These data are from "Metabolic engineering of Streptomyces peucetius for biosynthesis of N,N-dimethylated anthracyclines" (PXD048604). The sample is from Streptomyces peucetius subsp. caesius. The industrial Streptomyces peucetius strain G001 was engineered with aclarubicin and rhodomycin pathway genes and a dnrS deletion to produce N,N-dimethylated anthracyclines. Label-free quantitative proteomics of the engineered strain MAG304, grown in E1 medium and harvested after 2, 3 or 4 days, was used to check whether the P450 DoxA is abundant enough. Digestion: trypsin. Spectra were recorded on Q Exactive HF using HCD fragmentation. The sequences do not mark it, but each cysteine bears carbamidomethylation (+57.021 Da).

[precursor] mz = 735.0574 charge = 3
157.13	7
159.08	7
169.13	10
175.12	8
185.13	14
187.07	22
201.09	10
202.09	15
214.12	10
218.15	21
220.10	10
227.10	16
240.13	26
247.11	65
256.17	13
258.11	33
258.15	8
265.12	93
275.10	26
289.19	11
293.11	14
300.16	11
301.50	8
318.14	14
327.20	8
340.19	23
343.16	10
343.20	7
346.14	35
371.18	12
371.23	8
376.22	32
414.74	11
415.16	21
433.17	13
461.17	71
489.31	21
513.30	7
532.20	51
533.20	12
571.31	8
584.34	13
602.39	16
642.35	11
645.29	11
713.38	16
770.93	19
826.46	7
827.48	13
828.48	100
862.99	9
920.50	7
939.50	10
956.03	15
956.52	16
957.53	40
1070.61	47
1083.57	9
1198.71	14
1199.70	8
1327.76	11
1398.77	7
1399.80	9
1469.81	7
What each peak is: 218.15 is y2 | 289.19 is y3 | 376.22 is y4 | 489.31 is y5 | 602.39 is y6 | 828.48 is y8 | 414.74 is y8²⁺ | 957.53 is y9 | 1070.61 is y10 | 1198.71 is y11 | 1327.76 is y12 | 1398.77 is y13 | 1469.81 is y14 | 770.93 is y15²⁺ | 827.48 is y16²⁺ | 862.99 is y17²⁺ | 920.50 is y18²⁺ | 956.03 is y19²⁺ | 293.11 is b2 | 939.50 is y9-H2O | 275.10 is b2-H2O | 346.14 is b3-H2O | 461.17 is b4-H2O | 532.20 is b5-H2O | 645.29 is b6-H2O | 265.12 is a2 | 157.13 is internal-AL-CO | 159.08 is internal-SA | 185.13 is internal-AL | 187.07 is internal-AD | 201.09 is internal-AE | 214.12 is internal-AAA | 227.10 is internal-EP | 240.13 is internal-EK-H2O | 256.17 is internal-ALA | 258.11 is internal-ADA | 258.15 is internal-EK | 300.16 is internal-DAL | 327.20 is internal-ALAA | 340.19 is internal-LEP | 343.16 is internal-AAAE | 343.20 is internal-LSAA
First choice: EYADALAAAEKLEPELLSAAK, confident, 99%
Molecular formula: C98H159N23O34
Precursor error: +3.8 ppm
Bond coverage: 17 of 20
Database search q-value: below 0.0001
Observed mass: 2202.150 Da
Stretches of unproven order: E1-Y2, P14-E15, A20-K21